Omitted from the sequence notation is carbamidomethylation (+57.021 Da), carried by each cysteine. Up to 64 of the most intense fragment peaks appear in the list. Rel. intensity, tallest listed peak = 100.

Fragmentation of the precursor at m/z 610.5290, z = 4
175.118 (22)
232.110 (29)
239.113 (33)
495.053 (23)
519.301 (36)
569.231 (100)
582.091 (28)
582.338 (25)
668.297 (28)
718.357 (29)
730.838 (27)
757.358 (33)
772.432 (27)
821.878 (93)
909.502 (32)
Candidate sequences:
1. THNSEVEEDDMDKHQQK(gg)VR (strong)
2. THNSEVEEDDMDK(gg)HQQKVR (very weak)
The site of the modification is ambiguous.
Modifications: a diglycine remnant of ubiquitin on K17 | Chemical formula: C97H155N33O39S | Intensity explained: 72% | Source protein: Protein jagged-1 (Jag1, Q9QXX0) | Protein positions: 1151-1169 | Organism: Mus musculus | Precursor neutral mass: 2438.087 Da | Order not fixed by the main ion series: T1-H2, N3-E5, D9-D12, Q15-V18
Assignments (best match):
175.118 (22) "y1"
232.110 (29) "?"
239.113 (33) "b2"
495.053 (23) "?"
519.301 (36) "y7++"
569.231 (100) "b5"
582.091 (28) "?"
582.338 (25) "?"
668.297 (28) "b6"
718.357 (29) "?"
730.838 (27) "?"
757.358 (33) "y11++"
772.432 (27) "y5"
821.878 (93) "y12++"
909.502 (32) "y6"

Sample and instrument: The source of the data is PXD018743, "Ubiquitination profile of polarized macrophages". Species sampled: Mus musculus. Sample details: material: macrophages; treatment: vehicle (PBS); extract: K-ε-GG ubiquitin remnant peptide enrichment. The digest was prepared with trypsin. Instrument: Q Exactive (fragmentation by HCD).